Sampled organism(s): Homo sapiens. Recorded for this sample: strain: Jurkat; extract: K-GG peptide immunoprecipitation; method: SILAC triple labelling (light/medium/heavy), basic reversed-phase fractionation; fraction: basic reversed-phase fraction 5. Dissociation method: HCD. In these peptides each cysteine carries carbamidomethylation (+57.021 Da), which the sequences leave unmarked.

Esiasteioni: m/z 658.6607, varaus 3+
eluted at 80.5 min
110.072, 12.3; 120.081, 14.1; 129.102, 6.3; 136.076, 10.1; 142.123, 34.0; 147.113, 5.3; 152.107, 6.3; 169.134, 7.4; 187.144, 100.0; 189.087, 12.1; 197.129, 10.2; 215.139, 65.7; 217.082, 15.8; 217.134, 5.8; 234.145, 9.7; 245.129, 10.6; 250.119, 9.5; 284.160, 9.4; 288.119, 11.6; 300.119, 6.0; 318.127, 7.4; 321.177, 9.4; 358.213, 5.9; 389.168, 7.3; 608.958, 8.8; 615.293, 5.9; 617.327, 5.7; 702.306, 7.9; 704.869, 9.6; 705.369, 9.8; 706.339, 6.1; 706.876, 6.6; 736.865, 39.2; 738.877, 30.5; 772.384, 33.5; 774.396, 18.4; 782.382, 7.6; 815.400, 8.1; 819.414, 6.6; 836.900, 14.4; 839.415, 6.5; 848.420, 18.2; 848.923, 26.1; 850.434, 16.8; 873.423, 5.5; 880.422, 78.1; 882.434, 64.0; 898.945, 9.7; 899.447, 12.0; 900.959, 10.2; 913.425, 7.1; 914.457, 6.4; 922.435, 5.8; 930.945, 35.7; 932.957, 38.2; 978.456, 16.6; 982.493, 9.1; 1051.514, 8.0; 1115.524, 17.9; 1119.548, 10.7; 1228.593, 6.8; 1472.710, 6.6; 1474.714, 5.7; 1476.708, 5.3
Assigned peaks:
ion	m/z
y1	147.113
y2	234.145
y3	321.177
y5	615.293
y6	702.306
y7	815.400
y8	978.456
y9	1115.524
y10	1228.593
y12	1472.710
y12++	736.865
y13++	772.384
y14++	836.900
y15++	880.422
y16++	930.945
b2	215.139
y1-H2O	129.102
y8-CH4SO	914.457
y9-CH4SO	1051.514
y12-CH4SO++	704.869
y15-CH4SO++	848.420
y16-CH4SO++	898.945
y16-NH3++	922.435
b2-H2O	197.129
b3-H2O	284.160
a2	187.144
TS internal	189.087
SE internal	217.082
PF-CO internal	217.134
PF internal	245.129
SEA internal	288.119
TSE-H2O internal	300.119
TSE internal	318.127
PFL internal	358.213
TSEA internal	389.168
immonium H	110.072
immonium F	120.081
immonium Y	136.076
y12-CH4SO++ 13C	705.369
y15-CH4SO++ 13C	848.923
y16-CH4SO++ 13C	899.447
Shortlist:
1. ITSEAPFLHYLSM[Oxidation]FSSK - 99%
Formula: C91H136N20O27S; Calculated mass: 1972.9605 Da; Mass error: -0.1 ppm; Share of listed intensity explained: 69%; Backbone bonds with an ion: 14 of 16; Taxon: Homo sapiens; Neutral mass: 1972.960 Da; Stretches of unproven order: P6-F7, M13-F14